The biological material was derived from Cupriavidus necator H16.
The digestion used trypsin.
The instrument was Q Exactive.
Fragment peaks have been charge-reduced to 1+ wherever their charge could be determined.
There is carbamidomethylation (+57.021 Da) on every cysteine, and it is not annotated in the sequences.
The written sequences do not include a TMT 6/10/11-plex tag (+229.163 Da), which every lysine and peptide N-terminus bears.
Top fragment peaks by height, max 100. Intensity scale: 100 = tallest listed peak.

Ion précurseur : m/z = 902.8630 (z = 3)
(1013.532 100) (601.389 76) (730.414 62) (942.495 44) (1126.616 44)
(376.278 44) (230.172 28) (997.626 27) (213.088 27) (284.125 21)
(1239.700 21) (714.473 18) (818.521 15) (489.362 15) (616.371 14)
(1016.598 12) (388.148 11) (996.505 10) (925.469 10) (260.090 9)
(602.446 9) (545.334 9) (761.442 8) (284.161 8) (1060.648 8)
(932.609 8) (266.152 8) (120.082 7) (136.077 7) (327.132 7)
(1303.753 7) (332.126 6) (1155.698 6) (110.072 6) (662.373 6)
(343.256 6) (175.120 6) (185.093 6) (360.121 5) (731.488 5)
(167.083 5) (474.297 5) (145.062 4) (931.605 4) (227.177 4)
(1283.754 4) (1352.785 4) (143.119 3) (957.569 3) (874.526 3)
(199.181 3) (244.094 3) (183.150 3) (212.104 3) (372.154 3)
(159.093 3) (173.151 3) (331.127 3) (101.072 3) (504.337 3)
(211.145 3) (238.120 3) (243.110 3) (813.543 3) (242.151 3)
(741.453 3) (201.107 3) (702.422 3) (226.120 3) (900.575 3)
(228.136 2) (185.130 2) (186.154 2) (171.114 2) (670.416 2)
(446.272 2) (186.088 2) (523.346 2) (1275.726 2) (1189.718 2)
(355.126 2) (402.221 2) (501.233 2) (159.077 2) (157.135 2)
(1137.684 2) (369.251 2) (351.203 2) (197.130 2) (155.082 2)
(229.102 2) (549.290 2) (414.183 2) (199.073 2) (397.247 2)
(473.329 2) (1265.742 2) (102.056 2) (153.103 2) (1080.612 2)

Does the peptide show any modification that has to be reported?
Negative.

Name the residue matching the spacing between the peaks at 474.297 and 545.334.
The observed gap, 71.037, agrees with the residue mass of alanine (A), 71.037.

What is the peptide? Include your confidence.
LMAANPDAILIAGAGTPSVLPQK, probability 99%

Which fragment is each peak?
m/z 101.072: imm(Q)
m/z 157.135: internal AI-CO
m/z 159.077: internal GT
m/z 167.083: internal PS-H2O
m/z 183.150: internal LP-CO
m/z 185.093: internal PS
m/z 185.130: internal AI
m/z 186.088: internal AN
m/z 199.181: internal IL-CO
m/z 211.145: internal LP
m/z 212.104: internal NP
m/z 213.088: internal PD
m/z 226.120: internal PQ
m/z 227.177: internal IL
m/z 230.172: cleaved tag
m/z 242.151: internal IAG
m/z 266.152: internal PSV-H2O
m/z 284.125: internal PDA
m/z 284.161: internal PSV
m/z 327.132: internal NPD
m/z 343.256: b1
m/z 376.278: y1
m/z 397.247: internal PSVL
m/z 474.297: b2
m/z 504.337: y2
m/z 545.334: b3
m/z 601.389: y3
m/z 616.371: b4
m/z 702.422: a5
m/z 714.473: y4
m/z 730.414: b5
m/z 813.543: y5
m/z 874.526: y16-NH3²⁺
m/z 900.575: y6
m/z 925.469: b7-NH3
m/z 942.495: b7
m/z 996.505: b8-NH3
m/z 997.626: y7
m/z 1013.532: b8
m/z 1126.616: b9
m/z 1137.684: y9-H2O
m/z 1155.698: y9
m/z 1239.700: b10
m/z 1265.742: y11-H2O
m/z 1283.754: y11
m/z 1352.785: b11

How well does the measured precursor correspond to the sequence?
theoretical_mz=902.8591; error=+4.3 ppm.